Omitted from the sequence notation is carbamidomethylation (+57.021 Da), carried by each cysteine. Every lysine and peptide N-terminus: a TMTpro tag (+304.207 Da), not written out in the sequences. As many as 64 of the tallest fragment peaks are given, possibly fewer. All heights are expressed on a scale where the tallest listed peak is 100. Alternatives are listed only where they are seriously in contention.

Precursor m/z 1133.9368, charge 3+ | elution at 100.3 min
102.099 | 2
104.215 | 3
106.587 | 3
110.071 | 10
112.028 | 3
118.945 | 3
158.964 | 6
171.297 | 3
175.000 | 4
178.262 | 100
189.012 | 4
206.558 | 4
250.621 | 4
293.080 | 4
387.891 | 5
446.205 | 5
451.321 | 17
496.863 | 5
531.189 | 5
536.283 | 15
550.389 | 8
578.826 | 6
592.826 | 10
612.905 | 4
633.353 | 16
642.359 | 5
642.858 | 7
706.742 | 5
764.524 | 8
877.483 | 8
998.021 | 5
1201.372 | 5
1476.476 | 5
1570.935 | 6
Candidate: DNVPFHGLVFPCSVLGAEDNYTLVK
Posterior probability: 90%
Mods: only the fixed ones
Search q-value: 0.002
From protein: Methionine--tRNA ligase, cytoplasmic (Mars1, Q68FL6)
Location: 557-581
Protein's organism: Mus musculus
Assigned peaks: 451.32 (y1), 550.39 (y2), 764.52 (y4), 578.83 (y7^2+), 633.35 (b3), 877.48 (b5), 536.28 (b7^2+), 592.83 (b8^2+), 642.36 (b9^2+), 110.07 (imm H), 642.86 (b9^2+ isotope)

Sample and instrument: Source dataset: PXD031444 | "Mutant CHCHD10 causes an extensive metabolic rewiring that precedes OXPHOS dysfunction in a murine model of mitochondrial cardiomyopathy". The sample was taken from Mus musculus. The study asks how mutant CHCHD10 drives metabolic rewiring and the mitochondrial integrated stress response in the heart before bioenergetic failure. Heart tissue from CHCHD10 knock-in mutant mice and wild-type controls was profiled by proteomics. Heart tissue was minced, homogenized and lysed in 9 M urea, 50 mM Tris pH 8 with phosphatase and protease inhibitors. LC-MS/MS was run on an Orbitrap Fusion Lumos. Cleaved with trypsin. Spectra were acquired by HCD fragmentation; the instrument was Orbitrap Fusion Lumos.